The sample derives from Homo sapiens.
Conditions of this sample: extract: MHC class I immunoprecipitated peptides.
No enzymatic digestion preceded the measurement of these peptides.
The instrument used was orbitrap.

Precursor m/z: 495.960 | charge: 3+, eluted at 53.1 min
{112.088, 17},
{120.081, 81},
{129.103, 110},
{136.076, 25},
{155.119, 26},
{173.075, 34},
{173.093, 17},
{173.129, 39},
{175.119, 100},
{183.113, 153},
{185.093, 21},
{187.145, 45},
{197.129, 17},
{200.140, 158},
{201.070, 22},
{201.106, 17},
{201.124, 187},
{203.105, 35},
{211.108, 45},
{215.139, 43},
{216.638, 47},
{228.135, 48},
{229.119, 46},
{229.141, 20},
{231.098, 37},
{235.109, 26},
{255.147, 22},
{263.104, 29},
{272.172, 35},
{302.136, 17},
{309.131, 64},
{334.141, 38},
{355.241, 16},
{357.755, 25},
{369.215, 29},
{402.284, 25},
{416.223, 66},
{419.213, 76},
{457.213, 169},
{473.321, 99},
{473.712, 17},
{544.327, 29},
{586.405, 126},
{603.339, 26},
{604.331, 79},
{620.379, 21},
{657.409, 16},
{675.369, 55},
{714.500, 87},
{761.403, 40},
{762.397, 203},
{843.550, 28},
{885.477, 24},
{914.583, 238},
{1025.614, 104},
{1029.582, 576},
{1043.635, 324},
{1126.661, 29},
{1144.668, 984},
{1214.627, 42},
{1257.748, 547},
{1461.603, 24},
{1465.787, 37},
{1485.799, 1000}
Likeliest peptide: EVITEAEKIAKVR
Chance of being right: 0.99
Modified residues: none
Calculated mass: 1484.8562 Da
Intensity explained: 50%
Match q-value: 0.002
Protein match: A-kinase anchor protein 11 (AKAP11, Q9UKA4)
Protein's organism: Homo sapiens
Neutral mass: 1484.858 Da
Order not shown by the fragments: E1-V2, K11-V12
Assigned peaks: 112.088 immonium R-NH3; 175.119 y1; 187.145 int IT-CO; 197.129 int IT-H2O; 200.140 int AK; 201.124 a2; 203.105 int TE-CO; 211.108 b2-H2O; 215.139 int IT; 229.119 b2; 231.098 int TE; 302.136 int TEA; 357.755 y6 2+; 402.284 y3; 473.321 y4; 586.405 y5; 620.379 y11-H2O 2+; 714.500 y6; 843.550 y7; 914.583 y8; 1025.614 y9-H2O; 1043.635 y9; 1126.661 y10-H2O; 1144.668 y10; 1257.748 y11